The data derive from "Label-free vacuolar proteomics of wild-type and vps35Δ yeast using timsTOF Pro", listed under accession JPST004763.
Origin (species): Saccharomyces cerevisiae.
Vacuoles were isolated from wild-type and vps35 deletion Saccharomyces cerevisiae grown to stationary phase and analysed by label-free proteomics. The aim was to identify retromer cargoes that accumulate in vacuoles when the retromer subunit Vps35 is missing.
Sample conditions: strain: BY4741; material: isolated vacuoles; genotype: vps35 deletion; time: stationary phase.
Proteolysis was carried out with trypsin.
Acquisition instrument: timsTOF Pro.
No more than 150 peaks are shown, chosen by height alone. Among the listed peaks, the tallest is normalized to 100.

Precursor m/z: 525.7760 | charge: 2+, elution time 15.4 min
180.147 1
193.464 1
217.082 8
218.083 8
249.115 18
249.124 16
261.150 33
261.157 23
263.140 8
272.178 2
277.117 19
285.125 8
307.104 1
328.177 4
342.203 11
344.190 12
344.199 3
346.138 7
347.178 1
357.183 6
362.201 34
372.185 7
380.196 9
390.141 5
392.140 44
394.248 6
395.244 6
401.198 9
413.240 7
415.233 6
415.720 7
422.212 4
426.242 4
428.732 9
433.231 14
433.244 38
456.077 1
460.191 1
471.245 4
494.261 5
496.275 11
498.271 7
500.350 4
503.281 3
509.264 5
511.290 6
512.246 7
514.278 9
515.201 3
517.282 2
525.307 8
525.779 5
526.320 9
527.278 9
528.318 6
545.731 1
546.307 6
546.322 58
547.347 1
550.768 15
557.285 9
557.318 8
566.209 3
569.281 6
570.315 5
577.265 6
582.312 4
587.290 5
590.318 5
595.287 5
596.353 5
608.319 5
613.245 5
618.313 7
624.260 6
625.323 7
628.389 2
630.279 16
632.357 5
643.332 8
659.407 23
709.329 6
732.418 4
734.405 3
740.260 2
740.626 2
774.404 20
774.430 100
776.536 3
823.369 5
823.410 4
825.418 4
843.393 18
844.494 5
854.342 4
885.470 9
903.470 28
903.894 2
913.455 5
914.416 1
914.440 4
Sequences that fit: {"FEDLLATNK": "99%"}
Precursor error: -1.8 ppm
Share of listed intensity explained: 47%
Bonds covered: 7 of 8
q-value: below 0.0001
From protein: Ino eighty subunit 3 (IES3, Q12345)
Location: 3-11
Identified fragments:
249.124: a_2
261.157: y_2
277.117: b_2
342.203: int. DLL
344.190: y_3-H2O
362.201: y_3
392.140: b_3
413.240: int. DLLA
415.233: y_4-H2O
433.244: y_4
471.245: int. EDLL
528.318: y_5-H2O
546.322: y_5
590.318: a_5
618.313: b_5
659.407: y_6
774.430: y_7
885.470: y_8-H2O
903.470: y_8